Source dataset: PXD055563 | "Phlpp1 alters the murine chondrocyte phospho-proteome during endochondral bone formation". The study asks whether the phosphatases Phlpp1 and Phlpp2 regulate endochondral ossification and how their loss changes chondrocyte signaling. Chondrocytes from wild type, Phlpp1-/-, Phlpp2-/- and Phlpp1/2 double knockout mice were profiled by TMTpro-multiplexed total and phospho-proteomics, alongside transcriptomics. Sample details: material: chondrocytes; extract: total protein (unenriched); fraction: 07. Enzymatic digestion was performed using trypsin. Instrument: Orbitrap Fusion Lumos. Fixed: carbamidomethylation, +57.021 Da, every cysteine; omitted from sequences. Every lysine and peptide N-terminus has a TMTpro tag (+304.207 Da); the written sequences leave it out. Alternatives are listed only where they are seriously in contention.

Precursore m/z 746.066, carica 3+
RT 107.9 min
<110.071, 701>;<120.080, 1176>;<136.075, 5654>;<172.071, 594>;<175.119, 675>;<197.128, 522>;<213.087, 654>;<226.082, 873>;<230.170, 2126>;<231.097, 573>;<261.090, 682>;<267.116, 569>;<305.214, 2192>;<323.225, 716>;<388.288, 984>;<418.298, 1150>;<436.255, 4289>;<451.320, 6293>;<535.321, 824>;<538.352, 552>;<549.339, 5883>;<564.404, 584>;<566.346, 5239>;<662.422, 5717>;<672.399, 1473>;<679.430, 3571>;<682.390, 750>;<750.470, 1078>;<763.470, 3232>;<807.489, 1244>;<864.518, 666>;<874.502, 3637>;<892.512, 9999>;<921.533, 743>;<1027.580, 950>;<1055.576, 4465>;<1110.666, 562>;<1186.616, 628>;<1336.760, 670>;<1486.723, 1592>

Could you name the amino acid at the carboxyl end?
K, that is, lysine.

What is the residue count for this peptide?
Length: 14 residues.

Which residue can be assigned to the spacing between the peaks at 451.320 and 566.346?
Gap of 115.026 observed, consistent with residue mass 115.027 for aspartate (D).

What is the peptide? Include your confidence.
MIITEYMENGALDK (near certain)

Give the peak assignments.
b(5) 892.512, y(1) 451.320, b(2) 549.339, b(3) 662.422, imm(Y) 136.075, y(2) 566.346, b(6) 1055.576, b(1) 436.255, b(5)-H2O 874.502, y(3) 679.430, b(4) 763.470, whole tag 305.214, b(10) 1486.723, y(5) 807.489, y(4) 750.470, a(6) 1027.580, y(6) 921.533, int ME 261.090, a(5) 864.518, int TE-H2O 213.087, b(7) 1186.616, int NG 172.071, int TE 231.097

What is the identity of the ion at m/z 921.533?
Ion y(6) is the peak at m/z 921.533: the last 6 residues (NGALDK), charge 1+.

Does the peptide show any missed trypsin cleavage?
Zero.

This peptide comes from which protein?
Ephrin type-A receptor 2 (Epha2, Q03145), residues 690 to 703.

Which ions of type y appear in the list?
y1, y2, y3, y4, y5 and y6.